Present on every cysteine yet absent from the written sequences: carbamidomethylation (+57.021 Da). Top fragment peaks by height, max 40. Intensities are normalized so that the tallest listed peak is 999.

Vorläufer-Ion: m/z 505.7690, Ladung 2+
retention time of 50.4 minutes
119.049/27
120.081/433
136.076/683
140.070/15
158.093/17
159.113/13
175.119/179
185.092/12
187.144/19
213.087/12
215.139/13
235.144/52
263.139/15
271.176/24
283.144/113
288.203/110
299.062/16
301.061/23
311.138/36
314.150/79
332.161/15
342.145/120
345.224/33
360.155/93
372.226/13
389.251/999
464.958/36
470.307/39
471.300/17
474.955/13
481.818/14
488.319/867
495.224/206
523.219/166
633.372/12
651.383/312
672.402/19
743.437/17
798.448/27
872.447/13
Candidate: (pyro)-QTFYVTLR [secure, 99%]
Monoisotopic mass: 1009.5233 Da
Matched intensity: 93%
Bond coverage: 6 of 7
Source protein: Transmembrane protein 186 (TMEM186, Q96B77)
Species: Homo sapiens
Measured neutral mass: 1009.523 Da
Residues the ladder does not order: Q1-T2
Interpreted peaks:
119.049/27 = none
120.081/433 = F immonium
136.076/683 = Y immonium
140.070/15 = none
158.093/17 = y1-NH3
159.113/13 = none
175.119/179 = y1
185.092/12 = a2
187.144/19 = int. TL-CO
213.087/12 = b2
215.139/13 = int. TL
235.144/52 = int. YV-CO
263.139/15 = int. YV
271.176/24 = y2-NH3
283.144/113 = int. FY-CO
288.203/110 = y2
299.062/16 = none
301.061/23 = none
311.138/36 = int. FY
314.150/79 = none
332.161/15 = a3
342.145/120 = b3-H2O
345.224/33 = none
360.155/93 = b3
372.226/13 = y3-NH3
389.251/999 = y3
464.958/36 = none
470.307/39 = y4-H2O
471.300/17 = none
474.955/13 = none
481.818/14 = none
488.319/867 = y4
495.224/206 = a4
523.219/166 = b4
633.372/12 = y5-H2O
651.383/312 = y5
672.402/19 = none
743.437/17 = none
798.448/27 = y6
872.447/13 = none

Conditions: Material from Homo sapiens was analysed. The protein sample was treated with trypsin for digestion. Fragmentation | HCD.